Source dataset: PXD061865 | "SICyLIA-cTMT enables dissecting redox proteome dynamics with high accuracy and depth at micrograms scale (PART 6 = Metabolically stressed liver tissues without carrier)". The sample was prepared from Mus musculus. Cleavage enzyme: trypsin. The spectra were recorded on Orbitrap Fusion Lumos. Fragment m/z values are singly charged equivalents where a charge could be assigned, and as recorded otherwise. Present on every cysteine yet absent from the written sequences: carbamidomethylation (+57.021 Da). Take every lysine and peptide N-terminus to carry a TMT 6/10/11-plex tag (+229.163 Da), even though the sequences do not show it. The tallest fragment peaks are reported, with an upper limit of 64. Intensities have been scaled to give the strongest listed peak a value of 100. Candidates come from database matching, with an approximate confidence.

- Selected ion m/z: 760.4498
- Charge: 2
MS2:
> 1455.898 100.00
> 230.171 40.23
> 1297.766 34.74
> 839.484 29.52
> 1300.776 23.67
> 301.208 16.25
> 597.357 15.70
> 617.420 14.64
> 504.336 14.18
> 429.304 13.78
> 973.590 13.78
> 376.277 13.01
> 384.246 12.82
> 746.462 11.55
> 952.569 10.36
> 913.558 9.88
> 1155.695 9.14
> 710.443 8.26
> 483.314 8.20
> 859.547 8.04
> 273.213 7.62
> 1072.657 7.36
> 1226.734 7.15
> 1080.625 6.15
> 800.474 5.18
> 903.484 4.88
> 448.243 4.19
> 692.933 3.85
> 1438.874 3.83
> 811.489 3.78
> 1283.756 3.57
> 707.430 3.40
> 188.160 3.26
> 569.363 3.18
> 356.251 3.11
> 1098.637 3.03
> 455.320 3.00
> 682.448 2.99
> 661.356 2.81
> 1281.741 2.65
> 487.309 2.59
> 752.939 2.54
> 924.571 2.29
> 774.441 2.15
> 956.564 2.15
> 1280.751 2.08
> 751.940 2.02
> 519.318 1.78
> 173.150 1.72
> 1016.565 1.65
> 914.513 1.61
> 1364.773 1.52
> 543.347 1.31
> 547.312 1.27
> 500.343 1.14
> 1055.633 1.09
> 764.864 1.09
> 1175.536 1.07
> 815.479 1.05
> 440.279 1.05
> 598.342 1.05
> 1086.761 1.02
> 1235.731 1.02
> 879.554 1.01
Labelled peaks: intact tag 230.171, a(1) 273.213, b(1) 301.208, y(1) 376.277, b(2)-CH4SO 384.246, b(2) 448.243, b(3)-CH4SO 483.314, y(2)-NH3 487.309, y(2) 504.336, a(3) 519.318, b(3) 547.312, b(4)-CH4SO 597.357, y(3) 617.420, b(4) 661.356, b(5)-CH4SO 710.443, y(4) 746.462, precursor-NH3^2 751.940, b(5) 774.441, b(6)-CH4SO 839.484, y(5) 859.547, b(6) 903.484, b(7)-CH4SO 952.569, y(6)-NH3 956.564, y(6) 973.590, b(7) 1016.565, y(7)-NH3 1055.633, y(7) 1072.657, b(8)-CH4SO 1080.625, y(8)-CH4SO 1155.695
Plausible peptides:
1. AM(ox)VNLQ(deam)IQK (confident)
Elemental formula: C61[13C]8H120N14[15N]2O19S
Bond coverage: 8 of 8
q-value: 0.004
Organism: Mus musculus